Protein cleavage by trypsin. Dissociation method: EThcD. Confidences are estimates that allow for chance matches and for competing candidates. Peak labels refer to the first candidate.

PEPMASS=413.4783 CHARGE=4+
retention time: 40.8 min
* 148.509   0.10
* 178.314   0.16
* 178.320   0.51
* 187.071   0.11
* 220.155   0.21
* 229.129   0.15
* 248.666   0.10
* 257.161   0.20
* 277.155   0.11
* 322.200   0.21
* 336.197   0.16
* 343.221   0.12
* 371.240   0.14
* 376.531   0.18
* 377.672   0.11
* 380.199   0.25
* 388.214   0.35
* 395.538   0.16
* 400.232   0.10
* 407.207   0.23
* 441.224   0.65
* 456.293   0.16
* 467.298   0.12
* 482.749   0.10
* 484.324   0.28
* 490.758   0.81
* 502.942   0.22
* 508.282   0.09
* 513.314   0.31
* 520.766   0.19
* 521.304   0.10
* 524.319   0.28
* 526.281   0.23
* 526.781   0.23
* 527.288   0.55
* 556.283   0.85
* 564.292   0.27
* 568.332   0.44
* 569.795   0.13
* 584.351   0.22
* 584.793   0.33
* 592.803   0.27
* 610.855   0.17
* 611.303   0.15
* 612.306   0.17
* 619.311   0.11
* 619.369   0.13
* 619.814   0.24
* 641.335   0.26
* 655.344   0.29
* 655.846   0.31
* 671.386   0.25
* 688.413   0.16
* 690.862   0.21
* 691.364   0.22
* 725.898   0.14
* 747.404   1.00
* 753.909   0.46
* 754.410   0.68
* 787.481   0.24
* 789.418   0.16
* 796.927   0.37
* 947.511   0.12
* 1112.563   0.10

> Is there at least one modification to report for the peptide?
Yes. Mods: carbamidomethylation on C9.

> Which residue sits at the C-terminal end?
Arginine (R).

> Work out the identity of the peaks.
513.314 -> y5; 584.351 -> y6; 441.224 -> y8(2+); 490.758 -> y9(2+); 564.292 -> y10(2+); 376.531 -> y10(3+); 592.803 -> y11(2+); 395.538 -> y11(3+); 508.282 -> y14(3+); 527.288 -> y15(3+); 343.221 -> z3; 568.332 -> z6; 482.749 -> z9(2+); 556.283 -> z10(2+); 584.793 -> z11(2+); 641.335 -> z12(2+); 753.909 -> z14(2+); 502.942 -> z14(3+); 257.161 -> b3; 467.298 -> b5; 524.319 -> b6; 671.386 -> b7; 336.197 -> b7(2+); 569.795 -> b11(2+); 380.199 -> b11(3+); 371.240 -> c4; 484.324 -> c5; 688.413 -> c7; 787.481 -> c8; 947.511 -> c9; 655.344 -> c13(2+); 690.862 -> c14(2+); 747.404 -> c15(2+); 1112.563 -> z10+H; 655.846 -> c13(2+) iso1; 691.364 -> c14(2+) iso1; 754.410 -> z14(2+) iso1

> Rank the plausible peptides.
AGKPIGFVC(cam)HAPGALR - firm, 99%

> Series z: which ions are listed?
z3, z6, z9, z10, z11, z12 and z14.

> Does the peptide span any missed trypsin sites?
No missed cleavages.

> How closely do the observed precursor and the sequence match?
A theoretical m/z of 413.4779 puts the error at +1.0 ppm.

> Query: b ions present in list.
b3, b5, b6, b7 and b11.